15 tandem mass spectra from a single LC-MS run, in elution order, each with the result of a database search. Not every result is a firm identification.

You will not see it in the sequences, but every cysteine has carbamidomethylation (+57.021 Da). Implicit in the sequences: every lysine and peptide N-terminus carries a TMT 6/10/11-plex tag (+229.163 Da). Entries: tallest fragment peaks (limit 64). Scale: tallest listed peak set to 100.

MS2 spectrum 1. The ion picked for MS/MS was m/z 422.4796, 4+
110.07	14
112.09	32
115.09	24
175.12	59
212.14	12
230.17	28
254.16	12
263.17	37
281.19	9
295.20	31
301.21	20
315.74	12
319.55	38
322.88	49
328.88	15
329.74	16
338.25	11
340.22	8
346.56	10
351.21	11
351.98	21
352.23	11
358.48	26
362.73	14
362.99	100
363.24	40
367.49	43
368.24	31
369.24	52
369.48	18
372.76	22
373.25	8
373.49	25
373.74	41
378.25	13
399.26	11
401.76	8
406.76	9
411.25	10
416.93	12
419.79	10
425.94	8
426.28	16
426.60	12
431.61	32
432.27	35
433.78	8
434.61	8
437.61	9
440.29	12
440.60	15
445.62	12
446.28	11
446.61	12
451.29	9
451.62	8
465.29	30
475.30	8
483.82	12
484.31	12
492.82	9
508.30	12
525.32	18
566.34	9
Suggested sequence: unidentified

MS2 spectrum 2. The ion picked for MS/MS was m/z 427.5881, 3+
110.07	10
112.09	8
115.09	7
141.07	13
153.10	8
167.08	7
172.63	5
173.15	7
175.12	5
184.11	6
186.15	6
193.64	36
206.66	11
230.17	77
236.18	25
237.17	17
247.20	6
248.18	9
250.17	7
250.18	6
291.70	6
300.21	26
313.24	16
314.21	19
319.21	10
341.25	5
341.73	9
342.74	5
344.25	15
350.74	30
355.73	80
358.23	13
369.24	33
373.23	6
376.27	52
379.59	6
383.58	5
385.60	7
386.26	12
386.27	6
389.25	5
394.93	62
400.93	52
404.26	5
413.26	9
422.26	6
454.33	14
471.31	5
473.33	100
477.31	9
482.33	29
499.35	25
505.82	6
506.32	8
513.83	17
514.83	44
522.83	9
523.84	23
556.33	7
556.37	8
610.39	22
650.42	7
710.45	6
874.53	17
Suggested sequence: no reliable match

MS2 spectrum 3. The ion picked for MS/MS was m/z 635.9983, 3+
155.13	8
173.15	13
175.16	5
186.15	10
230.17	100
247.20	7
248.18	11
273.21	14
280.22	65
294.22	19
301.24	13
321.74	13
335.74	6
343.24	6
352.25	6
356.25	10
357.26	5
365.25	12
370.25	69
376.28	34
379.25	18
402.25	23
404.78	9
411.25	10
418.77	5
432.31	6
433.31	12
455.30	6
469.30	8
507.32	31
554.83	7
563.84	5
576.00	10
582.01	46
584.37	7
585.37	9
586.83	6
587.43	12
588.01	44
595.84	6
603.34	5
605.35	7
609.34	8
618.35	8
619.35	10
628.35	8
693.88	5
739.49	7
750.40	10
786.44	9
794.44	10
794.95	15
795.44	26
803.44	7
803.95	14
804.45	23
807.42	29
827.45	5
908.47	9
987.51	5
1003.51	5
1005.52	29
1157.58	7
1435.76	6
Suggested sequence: KM[Oxidation]S[Phospho]PTGNEMK
Conf.: very strong, 99%
PTMs: oxidation on M2 and phosphorylation on S3 | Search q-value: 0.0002 | Order taken from the database: M2-S3, N7-E8
Interpreted peaks:
y1	376.28
y2	507.32
y4	750.40
y5	807.42
y6	908.47
y7	1005.52
b1	587.43
b1^2	294.22
y3-18	618.35
y7-18	987.51
b3-98^2	402.25
b7-98^2	586.83
precursor-98^3	603.34
intact tag	230.17

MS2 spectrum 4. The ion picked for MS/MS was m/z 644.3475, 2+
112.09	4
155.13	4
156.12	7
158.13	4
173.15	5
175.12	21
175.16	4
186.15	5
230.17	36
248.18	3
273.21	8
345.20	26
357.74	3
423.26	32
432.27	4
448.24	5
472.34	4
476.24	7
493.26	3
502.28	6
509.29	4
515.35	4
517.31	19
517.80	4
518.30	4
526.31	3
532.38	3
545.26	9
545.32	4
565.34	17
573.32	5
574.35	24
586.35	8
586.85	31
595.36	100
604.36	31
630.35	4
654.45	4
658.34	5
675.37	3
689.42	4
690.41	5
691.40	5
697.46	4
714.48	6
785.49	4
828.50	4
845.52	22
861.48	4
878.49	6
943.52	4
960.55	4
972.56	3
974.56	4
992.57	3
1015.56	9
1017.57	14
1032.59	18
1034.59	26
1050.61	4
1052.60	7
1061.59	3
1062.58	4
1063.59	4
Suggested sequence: no reliable match

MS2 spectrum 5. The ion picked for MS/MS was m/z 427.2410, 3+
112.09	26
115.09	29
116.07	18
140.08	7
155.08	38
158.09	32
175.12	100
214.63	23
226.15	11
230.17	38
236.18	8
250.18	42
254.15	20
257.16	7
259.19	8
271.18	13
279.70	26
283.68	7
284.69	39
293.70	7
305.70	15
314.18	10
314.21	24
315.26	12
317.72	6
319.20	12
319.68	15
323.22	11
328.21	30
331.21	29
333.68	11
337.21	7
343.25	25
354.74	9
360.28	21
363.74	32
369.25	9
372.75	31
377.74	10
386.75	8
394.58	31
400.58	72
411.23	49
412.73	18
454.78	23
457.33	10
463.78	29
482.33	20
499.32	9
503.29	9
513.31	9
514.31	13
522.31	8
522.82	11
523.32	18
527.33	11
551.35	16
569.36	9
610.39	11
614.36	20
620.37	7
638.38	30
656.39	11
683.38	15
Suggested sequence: LRS[Phospho]SVPGVR
Conf.: strong, 95%
PTMs: phosphorylation on S3 | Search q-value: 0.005 | Order taken from the database: G7-V8
Interpreted peaks:
y1	175.12
y3	331.21
y4^2	214.63
y5	527.33
y6	614.36
b1	343.25
b2^2	250.18
b3^2	333.68
y1-17	158.09
y2-17	257.16
y3-17	314.18
y4-17	411.23
y7-98	683.38
b2-17	482.33
b3-98^2	284.69
b4-98^2	328.21
b5-98^2	377.74
b7-98^2	454.78
a1	315.26
precursor-98^3	394.58
int(PG)	155.08
int(VPG)	254.15
immonium R-17	112.09
intact tag	230.17

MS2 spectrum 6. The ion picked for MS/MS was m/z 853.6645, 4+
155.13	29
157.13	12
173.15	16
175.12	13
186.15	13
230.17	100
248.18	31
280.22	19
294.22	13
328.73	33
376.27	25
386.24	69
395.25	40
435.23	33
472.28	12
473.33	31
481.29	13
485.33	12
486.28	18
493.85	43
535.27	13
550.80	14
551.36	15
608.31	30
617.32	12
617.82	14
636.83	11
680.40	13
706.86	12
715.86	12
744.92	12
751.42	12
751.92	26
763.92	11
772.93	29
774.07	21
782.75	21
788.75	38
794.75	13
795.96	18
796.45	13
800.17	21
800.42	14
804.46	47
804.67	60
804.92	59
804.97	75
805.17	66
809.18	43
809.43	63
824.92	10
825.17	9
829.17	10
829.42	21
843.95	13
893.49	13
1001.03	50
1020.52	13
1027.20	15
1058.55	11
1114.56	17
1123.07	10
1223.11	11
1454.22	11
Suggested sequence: unknown

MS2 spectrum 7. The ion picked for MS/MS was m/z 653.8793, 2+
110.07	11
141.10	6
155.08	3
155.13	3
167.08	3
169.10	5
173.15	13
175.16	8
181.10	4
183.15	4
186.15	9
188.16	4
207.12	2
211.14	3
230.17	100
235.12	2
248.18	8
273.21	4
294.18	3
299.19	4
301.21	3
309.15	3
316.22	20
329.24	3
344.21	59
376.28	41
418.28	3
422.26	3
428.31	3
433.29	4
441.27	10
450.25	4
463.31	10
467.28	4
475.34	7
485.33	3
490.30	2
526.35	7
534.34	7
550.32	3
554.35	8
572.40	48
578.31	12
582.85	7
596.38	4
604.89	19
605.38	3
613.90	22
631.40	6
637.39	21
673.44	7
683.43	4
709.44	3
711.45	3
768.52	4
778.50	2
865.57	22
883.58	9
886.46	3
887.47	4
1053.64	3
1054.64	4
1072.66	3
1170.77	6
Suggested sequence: NPIT[Phospho]PVK
Conf.: strong, 90%
PTMs: phosphorylation on T4 | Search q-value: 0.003 | Order taken from the database: none
Interpreted peaks:
y1	376.28
y2	475.34
y3	572.40
b1	344.21
b2	441.27
b3	554.35
y5-98	768.52
y6-98	865.57
y6-98^2	433.29
b4-98	637.39
a1	316.22
a3	526.35
precursor-98^2	604.89
int(PI-28)	183.15
int(PI)	211.14
intact tag	230.17

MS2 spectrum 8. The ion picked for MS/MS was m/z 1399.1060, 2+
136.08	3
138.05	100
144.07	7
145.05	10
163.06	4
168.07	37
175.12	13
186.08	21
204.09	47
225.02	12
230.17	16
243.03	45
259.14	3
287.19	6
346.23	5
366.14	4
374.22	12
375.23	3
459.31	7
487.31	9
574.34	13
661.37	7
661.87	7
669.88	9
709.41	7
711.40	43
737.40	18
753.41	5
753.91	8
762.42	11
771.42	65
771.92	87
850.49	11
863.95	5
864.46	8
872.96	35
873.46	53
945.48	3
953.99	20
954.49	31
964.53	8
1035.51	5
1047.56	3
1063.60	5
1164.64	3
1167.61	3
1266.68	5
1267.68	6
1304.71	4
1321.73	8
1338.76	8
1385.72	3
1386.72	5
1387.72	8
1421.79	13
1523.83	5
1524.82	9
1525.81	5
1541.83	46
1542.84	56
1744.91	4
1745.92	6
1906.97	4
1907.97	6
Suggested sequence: unassigned

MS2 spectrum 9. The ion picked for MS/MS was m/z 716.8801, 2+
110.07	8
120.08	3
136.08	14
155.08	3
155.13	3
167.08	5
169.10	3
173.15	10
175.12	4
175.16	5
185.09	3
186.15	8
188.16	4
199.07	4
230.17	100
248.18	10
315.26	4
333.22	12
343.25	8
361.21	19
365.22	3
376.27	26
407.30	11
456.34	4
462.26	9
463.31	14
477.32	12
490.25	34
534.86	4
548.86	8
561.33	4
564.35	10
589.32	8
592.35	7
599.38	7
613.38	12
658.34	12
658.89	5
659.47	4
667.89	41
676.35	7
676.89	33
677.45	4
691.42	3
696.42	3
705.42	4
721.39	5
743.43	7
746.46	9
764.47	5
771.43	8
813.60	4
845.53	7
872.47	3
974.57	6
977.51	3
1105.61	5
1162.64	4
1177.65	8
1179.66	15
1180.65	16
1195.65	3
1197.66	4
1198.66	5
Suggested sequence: LM[Oxidation]AS[Phospho]LDTK
Conf.: strong, 85%
PTMs: oxidation on M2 and phosphorylation on S4 | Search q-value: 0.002 | Order taken from the database: M2-A3, S4-L5
Interpreted peaks:
y1	376.27
y2	477.32
y3	592.35
b1	343.25
b3	561.33
b5-98	743.43
a1	315.26
precursor-98^2	667.89
intact tag	230.17

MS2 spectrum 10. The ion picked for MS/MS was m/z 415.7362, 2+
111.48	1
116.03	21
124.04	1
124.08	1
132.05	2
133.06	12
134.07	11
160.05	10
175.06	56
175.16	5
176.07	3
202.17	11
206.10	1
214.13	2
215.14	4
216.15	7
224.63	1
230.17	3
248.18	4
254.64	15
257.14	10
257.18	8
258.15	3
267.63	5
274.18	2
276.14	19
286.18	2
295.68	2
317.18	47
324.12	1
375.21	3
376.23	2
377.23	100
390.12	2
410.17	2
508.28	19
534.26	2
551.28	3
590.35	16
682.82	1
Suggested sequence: no peptide assigned

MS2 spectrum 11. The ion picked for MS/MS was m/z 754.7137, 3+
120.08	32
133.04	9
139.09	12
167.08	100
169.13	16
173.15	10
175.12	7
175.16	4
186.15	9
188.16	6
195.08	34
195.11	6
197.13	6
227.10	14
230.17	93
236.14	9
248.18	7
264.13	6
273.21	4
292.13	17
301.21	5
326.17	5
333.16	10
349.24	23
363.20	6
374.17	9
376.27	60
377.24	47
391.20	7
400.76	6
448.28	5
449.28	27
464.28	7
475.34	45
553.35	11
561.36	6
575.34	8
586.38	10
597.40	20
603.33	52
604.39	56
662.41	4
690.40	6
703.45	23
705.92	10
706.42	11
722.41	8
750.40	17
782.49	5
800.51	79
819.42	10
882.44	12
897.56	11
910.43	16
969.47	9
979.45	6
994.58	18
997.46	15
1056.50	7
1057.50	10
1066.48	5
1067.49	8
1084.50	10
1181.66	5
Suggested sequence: no reliable match

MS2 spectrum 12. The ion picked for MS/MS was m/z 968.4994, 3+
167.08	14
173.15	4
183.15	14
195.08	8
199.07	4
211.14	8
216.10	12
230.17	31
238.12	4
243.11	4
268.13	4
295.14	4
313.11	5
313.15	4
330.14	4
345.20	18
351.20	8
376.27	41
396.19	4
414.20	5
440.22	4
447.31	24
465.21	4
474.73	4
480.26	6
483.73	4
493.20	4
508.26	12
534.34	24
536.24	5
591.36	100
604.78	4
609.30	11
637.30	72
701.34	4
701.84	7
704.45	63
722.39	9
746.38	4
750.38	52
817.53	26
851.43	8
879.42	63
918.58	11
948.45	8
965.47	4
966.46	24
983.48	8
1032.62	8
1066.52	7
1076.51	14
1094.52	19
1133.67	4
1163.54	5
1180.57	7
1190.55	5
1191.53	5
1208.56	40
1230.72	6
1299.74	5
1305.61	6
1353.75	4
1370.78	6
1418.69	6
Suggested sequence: no peptide assigned

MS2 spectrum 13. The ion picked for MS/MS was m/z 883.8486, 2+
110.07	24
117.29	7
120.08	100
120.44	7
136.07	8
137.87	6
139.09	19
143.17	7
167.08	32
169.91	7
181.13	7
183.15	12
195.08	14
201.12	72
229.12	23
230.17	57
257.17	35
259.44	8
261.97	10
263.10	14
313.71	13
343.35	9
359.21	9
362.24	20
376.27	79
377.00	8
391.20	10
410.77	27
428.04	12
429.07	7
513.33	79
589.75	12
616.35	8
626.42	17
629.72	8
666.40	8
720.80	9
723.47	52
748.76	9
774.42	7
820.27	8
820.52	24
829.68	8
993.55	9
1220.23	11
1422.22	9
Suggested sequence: unidentified

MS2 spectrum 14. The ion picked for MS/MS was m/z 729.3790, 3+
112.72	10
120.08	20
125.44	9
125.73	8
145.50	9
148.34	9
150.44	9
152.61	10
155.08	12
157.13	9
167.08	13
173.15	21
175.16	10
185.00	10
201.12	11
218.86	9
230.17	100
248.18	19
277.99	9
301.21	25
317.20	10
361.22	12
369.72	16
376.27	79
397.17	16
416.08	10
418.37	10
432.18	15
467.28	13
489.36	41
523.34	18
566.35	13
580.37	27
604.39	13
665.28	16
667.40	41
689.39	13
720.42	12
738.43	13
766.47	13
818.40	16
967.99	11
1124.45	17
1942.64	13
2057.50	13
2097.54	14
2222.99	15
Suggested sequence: SPGGGS[Phospho]EANGLALVSGFK
Conf.: weak, 55%
Other candidates: S[Phospho]PGGGSEANGLALVSGFK - very weak, 35%
The peaks do not settle the modification site.
Interpreted peaks (first sequence):
y1	376.27
y2	523.34
y3	580.37
y4	667.40
y5	766.47
b1	317.20
y7-17^2	467.28
immonium F	120.08
intact tag	230.17

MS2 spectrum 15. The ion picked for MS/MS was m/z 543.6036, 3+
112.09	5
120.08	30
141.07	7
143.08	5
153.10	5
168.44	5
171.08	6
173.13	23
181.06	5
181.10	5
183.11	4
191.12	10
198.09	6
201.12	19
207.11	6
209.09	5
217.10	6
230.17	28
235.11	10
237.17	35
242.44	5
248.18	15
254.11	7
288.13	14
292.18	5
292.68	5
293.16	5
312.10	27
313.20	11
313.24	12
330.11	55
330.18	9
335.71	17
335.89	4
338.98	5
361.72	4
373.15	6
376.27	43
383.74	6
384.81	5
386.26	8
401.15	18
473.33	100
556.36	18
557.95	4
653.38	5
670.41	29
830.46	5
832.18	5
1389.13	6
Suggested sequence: unidentified

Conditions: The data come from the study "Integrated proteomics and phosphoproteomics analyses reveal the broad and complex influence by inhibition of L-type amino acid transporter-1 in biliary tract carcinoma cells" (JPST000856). The sample comes from Homo sapiens. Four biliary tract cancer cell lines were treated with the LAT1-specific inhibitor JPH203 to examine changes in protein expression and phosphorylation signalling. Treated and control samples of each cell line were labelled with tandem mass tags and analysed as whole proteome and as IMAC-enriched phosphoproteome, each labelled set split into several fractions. Sample details: strain: HuCCT1; material: biliary tract cancer cells; extract: IMAC phosphopeptide enrichment. Proteins were subjected to digestion with trypsin. Measured on Q Exactive.